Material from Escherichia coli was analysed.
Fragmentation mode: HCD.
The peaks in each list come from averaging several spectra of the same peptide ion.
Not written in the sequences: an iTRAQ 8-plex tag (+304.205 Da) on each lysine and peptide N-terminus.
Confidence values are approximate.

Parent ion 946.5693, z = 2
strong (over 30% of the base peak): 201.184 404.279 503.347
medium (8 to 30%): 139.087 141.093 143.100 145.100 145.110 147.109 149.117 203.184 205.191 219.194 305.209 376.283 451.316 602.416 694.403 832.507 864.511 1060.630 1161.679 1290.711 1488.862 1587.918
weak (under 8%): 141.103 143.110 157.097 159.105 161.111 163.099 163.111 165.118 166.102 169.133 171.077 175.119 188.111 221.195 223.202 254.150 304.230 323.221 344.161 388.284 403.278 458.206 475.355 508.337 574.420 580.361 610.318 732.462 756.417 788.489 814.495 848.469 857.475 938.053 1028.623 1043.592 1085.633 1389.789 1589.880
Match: VVVETPVGLNEK 99%
Chemical formula: C71[13C]14H146N20[15N]2O25
Matched intensity: 55%
Order taken from the database: P6-V7
Peak assignments:
404.279  b1
503.347  b2
305.209  intact tag
1060.630  y7
602.416  b3
451.316  y1
832.507  b5
376.283  a1
1488.862  y11
694.403  y3
864.511  y5
1290.711  y9
1161.679  y8
580.361  y2
1389.789  y10
475.355  a2
814.495  b5-H2O
1085.633  b8
574.420  a3
157.097  int(VG)
254.150  int(PVG)
1028.623  b7
1043.592  y7-NH3
610.318  int(PVGLNE)
938.053  prec-NH3(2+)